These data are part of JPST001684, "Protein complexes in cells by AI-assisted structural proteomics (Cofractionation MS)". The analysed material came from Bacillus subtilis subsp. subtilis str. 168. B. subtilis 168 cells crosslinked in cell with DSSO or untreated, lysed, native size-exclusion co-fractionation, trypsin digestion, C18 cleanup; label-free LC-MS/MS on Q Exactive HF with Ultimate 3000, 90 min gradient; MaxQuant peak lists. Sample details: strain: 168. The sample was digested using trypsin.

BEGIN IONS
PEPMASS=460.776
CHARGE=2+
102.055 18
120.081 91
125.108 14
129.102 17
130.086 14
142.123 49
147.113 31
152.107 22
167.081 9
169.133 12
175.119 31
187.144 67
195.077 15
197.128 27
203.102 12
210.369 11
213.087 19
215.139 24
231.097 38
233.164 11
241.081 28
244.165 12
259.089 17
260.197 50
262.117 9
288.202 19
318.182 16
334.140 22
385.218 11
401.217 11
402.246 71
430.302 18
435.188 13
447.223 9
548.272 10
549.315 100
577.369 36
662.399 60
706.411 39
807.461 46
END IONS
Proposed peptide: LTEFGIIK
Certainty: confident
Modifications: none
Molecular formula: C44H73N9O12
Calculated monoisotopic mass: 919.5379 Da
Share of listed intensity explained: 55%
Bond coverage: 7 of 7
Residues the ladder does not order: none
Peak identities: 102.06 [imm(E)] | 120.08 [imm(F)] | 129.10 [y1-18] | 130.09 [y1-17] | 147.11 [y1] | 187.14 [a2] | 197.13 [b2-18] | 203.10 [int. TE-28] | 213.09 [int. TE-18] | 215.14 [b2] | 231.10 [int. TE] | 260.20 [y2] | 318.18 [int. FGI] | 334.14 [int. EFG] | 430.30 [y4] | 435.19 [int. TEFG] | 447.22 [int. EFGI] | 548.27 [b5] | 577.37 [y5] | 706.41 [y6] | 807.46 [y7]